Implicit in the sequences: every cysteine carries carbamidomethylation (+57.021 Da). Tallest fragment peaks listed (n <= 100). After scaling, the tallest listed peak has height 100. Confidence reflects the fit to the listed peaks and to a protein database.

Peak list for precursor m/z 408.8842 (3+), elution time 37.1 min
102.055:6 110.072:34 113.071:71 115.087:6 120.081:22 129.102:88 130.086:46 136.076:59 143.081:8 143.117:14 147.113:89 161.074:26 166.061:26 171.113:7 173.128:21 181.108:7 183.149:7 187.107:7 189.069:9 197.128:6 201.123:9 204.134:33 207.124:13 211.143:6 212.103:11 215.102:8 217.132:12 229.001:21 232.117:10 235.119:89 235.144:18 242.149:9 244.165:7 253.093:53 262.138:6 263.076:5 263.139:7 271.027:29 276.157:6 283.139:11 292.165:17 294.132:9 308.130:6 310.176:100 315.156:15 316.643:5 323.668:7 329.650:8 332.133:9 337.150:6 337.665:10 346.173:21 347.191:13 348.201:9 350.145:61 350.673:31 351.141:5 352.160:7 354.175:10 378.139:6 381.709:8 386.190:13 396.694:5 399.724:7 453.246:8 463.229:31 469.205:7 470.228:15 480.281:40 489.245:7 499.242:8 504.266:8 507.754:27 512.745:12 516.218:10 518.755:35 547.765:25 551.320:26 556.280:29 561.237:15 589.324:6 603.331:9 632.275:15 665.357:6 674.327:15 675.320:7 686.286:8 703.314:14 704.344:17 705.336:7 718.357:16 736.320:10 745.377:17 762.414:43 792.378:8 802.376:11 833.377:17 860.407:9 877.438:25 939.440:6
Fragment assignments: 147.113: y1 +K, 310.176: y2 +Y, 480.281: y4 +AV, 551.320: y5 +A, 665.357: y6 +N, 762.414: y7 +P, 381.709: y7++, 877.438: y8 +D, 507.754: y9++ +H, 556.280: y10++ +P, 211.143: b2 +IP, 348.201: b3 +H, 463.229: b4 +D, 232.117: b4++, 674.327: b6 +PN, 337.665: b6++, 129.102: y1-H2O, 130.086: y1-NH3, 292.165: y2-H2O, 860.407: y8-NH3, 499.242: y9-NH3++, 547.765: y10-NH3++, 183.149: a2, 242.149: int. AAV, 283.139: int. PNA, 350.145: int. PHD, 354.175: int. PNAA, 453.246: int. PNAAV, 561.237: int. PHDPN, 632.275: int. PHDPNA, 110.072: imm. H, 136.076: imm. Y
First choice: IPHDPNAAVYK - confident, 99%
Modifications: none; Calculated mass: 1223.6299 Da; Mass error: +0.7 ppm; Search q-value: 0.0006; Protein match: PH and SEC7 domain-containing protein 3 (PSD3, Q9NYI0); Position in protein: 778-788; Taxon: Homo sapiens; Order not shown by the fragments: A8-V9

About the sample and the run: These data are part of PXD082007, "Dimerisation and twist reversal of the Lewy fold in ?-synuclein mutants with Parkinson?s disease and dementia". The sample was prepared from Homo sapiens. Conditions of this sample: material: brain; extract: sarkosyl-insoluble fraction; method: label-free LC-MS/MS, Q Exactive Plus. The proteins underwent trypsin digestion. Fragmentation technique: HCD.